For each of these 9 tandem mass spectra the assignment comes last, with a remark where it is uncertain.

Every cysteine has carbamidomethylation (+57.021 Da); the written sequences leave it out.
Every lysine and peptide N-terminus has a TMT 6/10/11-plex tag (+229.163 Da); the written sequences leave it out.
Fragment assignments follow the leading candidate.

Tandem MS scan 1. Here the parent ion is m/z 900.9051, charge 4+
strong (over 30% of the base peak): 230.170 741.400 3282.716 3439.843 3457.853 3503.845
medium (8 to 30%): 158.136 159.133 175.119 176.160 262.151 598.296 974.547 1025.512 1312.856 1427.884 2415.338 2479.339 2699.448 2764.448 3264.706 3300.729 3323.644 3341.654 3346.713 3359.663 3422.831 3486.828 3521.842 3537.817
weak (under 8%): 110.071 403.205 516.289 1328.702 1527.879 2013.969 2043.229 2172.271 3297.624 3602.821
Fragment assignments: y1+ +R (175.12), y2+ +S (262.15), y6+ (974.55), b3+ +CAH (598.30), y10-H3PO4+ (1328.70), immonium H (110.07), intact tag (230.17)
Candidate: CAHLCM(+15.99)DSVKTS(+79.97)DDEVGS(+79.97)PKEESR (prob. 0.25); CAHLCM(+15.99)DS(+79.97)VKTSDDEVGS(+79.97)PKEESR (prob. 0.20); CAHLCM(+15.99)DSVKT(+79.97)SDDEVGS(+79.97)PKEESR (prob. 0.10); something unlisted (prob. 0.45)
The peaks do not settle the modification site.

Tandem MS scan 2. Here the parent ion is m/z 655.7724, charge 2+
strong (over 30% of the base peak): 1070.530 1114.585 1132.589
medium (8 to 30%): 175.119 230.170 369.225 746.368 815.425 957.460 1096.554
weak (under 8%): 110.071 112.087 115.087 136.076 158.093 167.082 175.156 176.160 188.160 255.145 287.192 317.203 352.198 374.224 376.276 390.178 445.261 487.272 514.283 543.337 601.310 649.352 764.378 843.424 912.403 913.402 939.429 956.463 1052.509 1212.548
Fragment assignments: y1+ +R (175.12), y3+ +PP (369.23), b1+ +G (287.19), b2+ +S (374.22), b3+ +A (445.26), y1-NH3+ (158.09), y2-NH3+ (255.15), y3-NH3+ (352.20), y5-H3PO4+ (601.31), b4-H3PO4+ (514.28), immonium R-NH3 (112.09), immonium Y (136.08), intact tag (230.17)
Candidate: GSAS(+79.97)YS(+79.97)PPR (prob. 0.98)

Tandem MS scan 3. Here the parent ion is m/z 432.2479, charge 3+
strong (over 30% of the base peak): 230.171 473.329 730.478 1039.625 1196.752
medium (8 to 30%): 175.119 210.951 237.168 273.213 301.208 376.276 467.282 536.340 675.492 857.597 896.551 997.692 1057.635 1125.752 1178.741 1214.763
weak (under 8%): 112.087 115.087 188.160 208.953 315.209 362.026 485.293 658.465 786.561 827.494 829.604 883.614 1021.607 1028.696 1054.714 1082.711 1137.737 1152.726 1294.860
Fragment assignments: y1+ +R (175.12), y4+ +PTK (730.48), b1+ +A (301.21), y6-H3PO4+ (896.55), b3-H3PO4+ (467.28), a1+ (273.21), immonium R-NH3 (112.09), intact tag (230.17)
Candidate: APS(+79.97)PTKR (prob. 0.95)

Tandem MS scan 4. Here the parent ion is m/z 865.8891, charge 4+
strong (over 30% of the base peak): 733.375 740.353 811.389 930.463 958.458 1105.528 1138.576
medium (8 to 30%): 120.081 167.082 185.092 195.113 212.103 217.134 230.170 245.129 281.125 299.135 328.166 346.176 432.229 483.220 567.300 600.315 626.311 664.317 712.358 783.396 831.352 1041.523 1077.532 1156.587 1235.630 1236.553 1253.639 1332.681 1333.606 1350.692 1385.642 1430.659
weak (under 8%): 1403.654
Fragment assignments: y5+ (567.30), y7+ +PS(+79.97) (831.35), b2+ +SD (432.23), b4+ +HG (626.31), b5+ +N (740.35), b6+ +A (811.39), b7+ +F (958.46), b8+ +F (1105.53), b11+ +PNS (1403.65), y7-H3PO4+ (733.38), y11-H3PO4+ (1156.59), y11-H2O+ (1236.55), y12-H3PO4+ (1253.64), y12-H2O+ (1333.61), y13-H3PO4+ (1350.69), y13-H2O+ (1430.66), b11-H2O+ (1385.64), a5+ (712.36), a6+ (783.40), a7+ (930.46), a8+ (1077.53), internal SP-H2O (167.08), internal SP (185.09), internal PP (195.11), internal PN (212.10), internal FP-CO (217.13), internal FP (245.13), internal PNS-H2O (281.13), internal PNS (299.14), internal PFT-H2O (328.17), internal PFT (346.18), immonium F (120.08), intact tag (230.17)
Candidate: SDHGNAFFPNSPS(+79.97)PFTPPPPQTPS(+79.97)PHGTR (prob. 0.45); SDHGNAFFPNSPSPFT(+79.97)PPPPQTPS(+79.97)PHGTR (prob. 0.30); SDHGNAFFPNSPSPFTPPPPQT(+79.97)PS(+79.97)PHGTR (prob. 0.10); SDHGNAFFPNS(+79.97)PSPFTPPPPQTPS(+79.97)PHGTR (prob. 0.05)
The peaks do not settle the modification site.

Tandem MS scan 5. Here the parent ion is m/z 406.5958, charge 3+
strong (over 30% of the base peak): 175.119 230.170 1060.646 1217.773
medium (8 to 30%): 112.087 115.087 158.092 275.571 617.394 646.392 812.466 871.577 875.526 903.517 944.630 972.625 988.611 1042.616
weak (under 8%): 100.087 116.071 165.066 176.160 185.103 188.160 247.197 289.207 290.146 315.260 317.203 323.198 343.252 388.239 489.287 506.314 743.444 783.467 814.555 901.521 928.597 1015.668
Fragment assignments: y1+ +R (175.12), y7+ (875.53), b1+ +I (343.25), b4+ +GGK (814.56), b5+ +G (871.58), b6+ +T (972.63), y1-NH3+ (158.09), a1+ (315.26), a6+ (944.63), prec+ (1217.77), immonium R-NH3 (112.09), intact tag (230.17)
Candidate: IGGKGTAR (prob. 0.98)

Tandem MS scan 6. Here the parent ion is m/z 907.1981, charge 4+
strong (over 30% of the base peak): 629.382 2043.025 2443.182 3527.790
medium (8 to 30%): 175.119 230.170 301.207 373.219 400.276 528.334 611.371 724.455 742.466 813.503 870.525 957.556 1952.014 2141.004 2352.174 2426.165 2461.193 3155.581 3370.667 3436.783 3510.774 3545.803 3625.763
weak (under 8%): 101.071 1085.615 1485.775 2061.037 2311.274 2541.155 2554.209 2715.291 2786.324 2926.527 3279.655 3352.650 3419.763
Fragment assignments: y1+ +R (175.12), y3+ +PT (373.22), y16+ (2141.00), y20+ (2541.16), b1+ +A (301.21), b2+ +V (400.28), b3+ +Q (528.33), b4+ +T (629.38), b5+ +L (742.47), b6+ +A (813.50), b7+ +G (870.53), b8+ +S (957.56), b9+ +Q (1085.62), b13+ (1485.78), b18+ (2311.27), b24+ (2926.53), y16-H3PO4+ (2043.03), y20-H3PO4+ (2443.18), y23-H3PO4+ (2715.29), y24-H3PO4+ (2786.32), b4-H2O+ (611.37), b5-H2O+ (724.46), b26-H3PO4+ (3155.58), prec+ (3625.76), immonium Q (101.07), intact tag (230.17)
Candidate: AVQTLAGSQPTSDKPSQRPSESTNCS(+79.97)PTR (prob. 0.70); AVQTLAGSQPTSDKPSQRPSES(+79.97)TNCSPTR (prob. 0.15); AVQTLAGSQPTSDKPSQRPSEST(+79.97)NCSPTR (prob. 0.05); AVQTLAGSQPTSDKPSQRPS(+79.97)ESTNCSPTR (prob. 0.05)
The peaks do not settle the modification site.

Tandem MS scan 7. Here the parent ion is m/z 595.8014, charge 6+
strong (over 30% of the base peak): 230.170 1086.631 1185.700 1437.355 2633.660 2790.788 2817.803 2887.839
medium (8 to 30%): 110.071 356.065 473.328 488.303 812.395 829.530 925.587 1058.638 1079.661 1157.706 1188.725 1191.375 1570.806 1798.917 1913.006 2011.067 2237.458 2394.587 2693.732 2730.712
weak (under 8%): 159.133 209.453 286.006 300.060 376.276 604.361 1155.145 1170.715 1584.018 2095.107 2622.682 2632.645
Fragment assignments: y6+ (812.40), y11+ (1570.81), y13+ +LD (1798.92), y15+ +VI (2011.07), immonium H (110.07), intact tag (230.17)
Candidate: IS(+79.97)SKS(+79.97)PGHM(+15.99)VILDQTKGDHCRPSR (prob. 0.30); ISS(+79.97)KS(+79.97)PGHM(+15.99)VILDQTKGDHCRPSR (prob. 0.20); IS(+79.97)S(+79.97)KSPGHM(+15.99)VILDQTKGDHCRPSR (prob. 0.10); something unlisted (prob. 0.40)
The peaks do not settle the modification site.

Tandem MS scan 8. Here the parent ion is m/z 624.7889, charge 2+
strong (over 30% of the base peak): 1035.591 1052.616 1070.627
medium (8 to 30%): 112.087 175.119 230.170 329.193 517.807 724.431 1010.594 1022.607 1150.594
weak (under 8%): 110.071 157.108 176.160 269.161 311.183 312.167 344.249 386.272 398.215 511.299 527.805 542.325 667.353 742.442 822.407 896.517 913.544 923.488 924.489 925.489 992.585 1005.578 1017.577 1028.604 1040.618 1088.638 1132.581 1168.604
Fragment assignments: y1+ +R (175.12), y3+ +PG (329.19), b1+ +R (386.27), y1-H2O+ (157.11), y3-H2O+ (311.18), y3-NH3+ (312.17), y4-H3PO4+ (398.22), y5-H3PO4+ (511.30), b3-H3PO4+ (542.33), b5-H3PO4+ (822.41), immonium R-NH3 (112.09), intact tag (230.17)
Candidate: RSS(+79.97)LS(+79.97)PGR (prob. 0.55); RS(+79.97)SLS(+79.97)PGR (prob. 0.35)
The peaks do not settle the modification site.

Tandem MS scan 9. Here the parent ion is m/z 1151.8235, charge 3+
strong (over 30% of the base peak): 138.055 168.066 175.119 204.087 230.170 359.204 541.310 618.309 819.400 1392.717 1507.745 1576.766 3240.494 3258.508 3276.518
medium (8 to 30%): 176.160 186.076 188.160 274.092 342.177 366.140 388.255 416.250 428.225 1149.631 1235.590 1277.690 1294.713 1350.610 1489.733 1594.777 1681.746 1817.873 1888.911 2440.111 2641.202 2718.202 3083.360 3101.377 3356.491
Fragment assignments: y1+ +R (175.12), y3+ +PS (359.20), b1+ +W (416.25), b3+ +SD (618.31), b6+ +SSK (1149.63), b7+ +Q (1277.69), b8+ +D (1392.72), b9+ +D (1507.75), y3-NH3+ (342.18), y4-H3PO4+ (428.23), y5-H3PO4+ (541.31), y7-H3PO4+ (819.40), y16-H3PO4+ (1681.75), b9-H2O+ (1489.73), b10-H3PO4+ (1576.77), b13-H3PO4+ (1817.87), b14-H3PO4+ (1888.91), a1+ (388.26), intact tag (230.17)
Candidate: WSDSSKQDDS(+79.97)PSGASYGQDYDLS(+79.97)PSR (prob. 0.70); WSDSSKQDDSPSGAS(+79.97)YGQDYDLS(+79.97)PSR (prob. 0.10); WSDSSKQDDSPS(+79.97)GASYGQDYDLS(+79.97)PSR (prob. 0.10); WSDSSKQDDSPSGASY(+79.97)GQDYDLS(+79.97)PSR (prob. 0.05)
The peaks do not settle the modification site.

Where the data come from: Sample species: Homo sapiens. The digestion used trypsin. MS used: Q Exactive HF-X. The peak lists were processed by MaxQuant, which moves fragments of known charge to their 1+ m/z.